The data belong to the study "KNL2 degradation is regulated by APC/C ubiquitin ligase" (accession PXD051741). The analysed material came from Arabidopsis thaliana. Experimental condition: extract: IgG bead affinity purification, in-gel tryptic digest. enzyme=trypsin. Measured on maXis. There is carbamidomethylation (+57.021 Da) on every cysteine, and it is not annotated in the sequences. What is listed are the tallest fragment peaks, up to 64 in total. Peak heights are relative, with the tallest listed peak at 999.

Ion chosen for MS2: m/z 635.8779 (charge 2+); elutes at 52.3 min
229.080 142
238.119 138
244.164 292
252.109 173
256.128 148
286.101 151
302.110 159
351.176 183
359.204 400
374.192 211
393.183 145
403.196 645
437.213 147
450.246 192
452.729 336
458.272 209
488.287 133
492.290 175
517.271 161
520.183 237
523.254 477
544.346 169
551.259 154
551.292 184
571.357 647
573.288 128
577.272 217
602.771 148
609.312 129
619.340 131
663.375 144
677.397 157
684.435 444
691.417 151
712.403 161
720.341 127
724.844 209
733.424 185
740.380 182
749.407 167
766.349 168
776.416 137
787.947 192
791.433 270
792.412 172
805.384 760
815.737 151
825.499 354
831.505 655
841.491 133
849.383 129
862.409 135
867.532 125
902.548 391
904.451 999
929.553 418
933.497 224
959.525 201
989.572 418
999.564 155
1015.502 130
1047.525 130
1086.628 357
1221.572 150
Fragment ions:
359.204,y_3 +PSR
458.272,y_4 +V
571.357,y_5 +L
684.435,y_6 +I
831.505,y_7 +F
902.548,y_8 +A
989.572,y_9 +S
1086.628,y_10 +P
238.119,internal APS-H2O
256.128,internal APS
403.196,internal PSAF
Ranked matches:
#1 LAPSAFILVPSR (confidence 99%)
Mass error: -2.6 ppm
Bonds covered: 8 of 11
Measured neutral mass: 1269.741 Da
Order not fixed by the main ion series: L1-A2, P10-R12